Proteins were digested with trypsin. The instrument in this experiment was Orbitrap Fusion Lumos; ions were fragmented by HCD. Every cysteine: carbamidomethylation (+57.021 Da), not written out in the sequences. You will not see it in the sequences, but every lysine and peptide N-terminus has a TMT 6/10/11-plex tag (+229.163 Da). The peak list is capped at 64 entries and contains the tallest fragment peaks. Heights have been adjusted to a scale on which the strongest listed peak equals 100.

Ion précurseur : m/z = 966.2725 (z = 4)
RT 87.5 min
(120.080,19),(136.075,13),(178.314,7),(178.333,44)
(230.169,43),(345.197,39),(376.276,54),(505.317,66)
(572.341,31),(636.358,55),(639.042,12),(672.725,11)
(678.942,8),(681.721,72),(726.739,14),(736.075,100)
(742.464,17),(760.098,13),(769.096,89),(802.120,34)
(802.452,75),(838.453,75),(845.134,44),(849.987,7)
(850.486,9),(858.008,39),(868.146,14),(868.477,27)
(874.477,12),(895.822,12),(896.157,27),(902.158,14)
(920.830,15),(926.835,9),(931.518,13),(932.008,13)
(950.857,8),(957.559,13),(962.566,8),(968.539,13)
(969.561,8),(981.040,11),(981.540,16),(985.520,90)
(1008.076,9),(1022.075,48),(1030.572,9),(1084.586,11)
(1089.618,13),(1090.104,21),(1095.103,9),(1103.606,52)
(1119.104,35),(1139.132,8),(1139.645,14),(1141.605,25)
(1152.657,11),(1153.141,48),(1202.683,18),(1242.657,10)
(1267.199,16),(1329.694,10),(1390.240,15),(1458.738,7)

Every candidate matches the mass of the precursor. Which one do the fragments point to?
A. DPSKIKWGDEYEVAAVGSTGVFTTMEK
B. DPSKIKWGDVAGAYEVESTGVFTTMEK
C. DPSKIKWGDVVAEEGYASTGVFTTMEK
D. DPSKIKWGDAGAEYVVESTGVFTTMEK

D; DPSKIKWGDAGAEYVVESTGVFTTMEK. Looking at matched b and y ions, we get 16 for A, 21 for B, 16 for C and 26 for D.

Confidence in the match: very high, 99%
Marked peaks: 120.080 imm. F | 136.075 imm. Y | 230.169 intact tag | 345.197 b1 | 376.276 y1 | 505.317 y2 | 572.341 b9 3+ | 636.358 y3 | 678.942 b6 2+ | 681.721 b13 3+ | 736.075 b14 3+ | 769.096 b15 3+ | 802.120 b16 3+ | 802.452 b16 3+ iso1 | 838.453 y5 | 845.134 b17 3+ | 858.008 b9 2+ | 926.835 b20 3+ | 957.559 b12 2+ | 985.520 y6 | 1022.075 b13 2+ | 1084.586 y7 | 1095.103 b14-NH3 2+ | 1103.606 b14 2+ | 1141.605 y8 | 1153.141 b15 2+ | 1202.683 b16 2+ | 1242.657 y9 | 1267.199 b17 2+ | 1329.694 y10 | 1458.738 y11